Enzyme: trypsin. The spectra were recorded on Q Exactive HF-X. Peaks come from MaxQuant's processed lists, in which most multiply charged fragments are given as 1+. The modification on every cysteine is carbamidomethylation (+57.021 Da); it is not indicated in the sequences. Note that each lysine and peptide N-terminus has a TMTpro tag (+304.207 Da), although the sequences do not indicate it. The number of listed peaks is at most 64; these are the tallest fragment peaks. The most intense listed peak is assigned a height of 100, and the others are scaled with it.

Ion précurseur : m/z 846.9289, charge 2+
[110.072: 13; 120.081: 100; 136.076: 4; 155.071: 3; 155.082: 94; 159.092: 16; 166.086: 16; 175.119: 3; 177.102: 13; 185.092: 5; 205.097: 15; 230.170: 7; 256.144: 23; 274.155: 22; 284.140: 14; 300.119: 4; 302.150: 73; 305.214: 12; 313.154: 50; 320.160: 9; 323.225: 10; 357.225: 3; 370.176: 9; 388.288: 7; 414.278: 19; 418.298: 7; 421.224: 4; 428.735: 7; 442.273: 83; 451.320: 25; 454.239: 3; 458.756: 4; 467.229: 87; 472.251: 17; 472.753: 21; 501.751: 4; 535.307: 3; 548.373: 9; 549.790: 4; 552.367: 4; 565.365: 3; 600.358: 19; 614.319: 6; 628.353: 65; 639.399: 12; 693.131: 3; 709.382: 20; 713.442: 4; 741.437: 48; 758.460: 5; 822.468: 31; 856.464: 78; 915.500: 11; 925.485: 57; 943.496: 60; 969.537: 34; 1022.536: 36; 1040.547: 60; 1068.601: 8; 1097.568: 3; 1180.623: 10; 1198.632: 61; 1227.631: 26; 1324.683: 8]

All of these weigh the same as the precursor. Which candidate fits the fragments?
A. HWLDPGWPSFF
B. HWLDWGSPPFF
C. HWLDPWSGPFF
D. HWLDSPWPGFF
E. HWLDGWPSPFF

D, HWLDSPWPGFF. Number of matched b and y ions: 6 for A, 6 for B, 7 for C, 11 for D and 6 for E.

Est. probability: 0.99
Interpreted peaks:
immonium H 110.07
immonium F 120.08
internal PG 155.08
immonium W 159.09
y1 166.09
internal GF-28 177.10
internal SP 185.09
internal GF 205.10
internal PW-28 256.14
internal PW 284.14
internal DSP 300.12
internal PGF 302.15
intact tag 305.21
y2 313.15
y3 370.18
a1 414.28
b1 442.27
y4 467.23
b5(2+) 472.25
a2 600.36
b2 628.35
a3 713.44
b3 741.44
b4 856.46
a5 915.50
b5-18 925.49
b5 943.50
b6-18 1022.54
b6 1040.55